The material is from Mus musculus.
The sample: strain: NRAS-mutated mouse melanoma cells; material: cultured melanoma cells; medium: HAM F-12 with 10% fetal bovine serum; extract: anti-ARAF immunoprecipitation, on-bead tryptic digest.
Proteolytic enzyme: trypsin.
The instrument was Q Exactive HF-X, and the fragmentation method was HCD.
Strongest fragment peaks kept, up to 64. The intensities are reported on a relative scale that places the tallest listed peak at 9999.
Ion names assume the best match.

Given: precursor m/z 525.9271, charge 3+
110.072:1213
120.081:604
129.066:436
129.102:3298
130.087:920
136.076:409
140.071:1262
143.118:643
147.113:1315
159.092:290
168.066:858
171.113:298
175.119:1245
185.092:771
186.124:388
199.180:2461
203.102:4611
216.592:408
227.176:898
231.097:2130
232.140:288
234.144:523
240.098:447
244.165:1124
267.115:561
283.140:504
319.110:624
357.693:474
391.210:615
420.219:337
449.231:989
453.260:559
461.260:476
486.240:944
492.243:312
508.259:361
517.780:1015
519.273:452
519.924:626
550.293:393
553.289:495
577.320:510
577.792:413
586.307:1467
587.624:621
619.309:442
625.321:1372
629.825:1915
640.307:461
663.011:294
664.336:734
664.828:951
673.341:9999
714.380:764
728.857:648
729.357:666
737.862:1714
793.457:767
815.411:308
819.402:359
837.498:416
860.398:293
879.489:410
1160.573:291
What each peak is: 175.119 (y1 +R), 453.260 (y6++), 517.780 (y7++ +E), 586.307 (y8++ +H), 629.825 (y9++ +S), 420.219 (y9+++), 673.341 (y10++ +S), 449.231 (y10+++), 737.862 (y11++ +E), 492.243 (y11+++), 231.097 (b2 +TE), 461.260 (y3-NH3), 577.792 (y8-NH3++), 664.336 (y10-H2O++), 664.828 (y10-NH3++), 728.857 (y11-H2O++), 203.102 (a2), 519.924 (precursor-H2O+++), 110.072 (imm. H), 120.081 (imm. F), 159.092 (imm. W), 729.357 (y11-H2O++ isotope)
Candidate: TESSHEQWLFRR (almost certain, 99%)
Calculated mass: 1574.7590 Da
Mass error: +0.3 ppm
Matched intensity: 53%
Backbone bonds with an ion: 7 of 11
Protein: Filamin A-interacting protein 1-like (Filip1l, Q6P6L0)
Residues: 691-702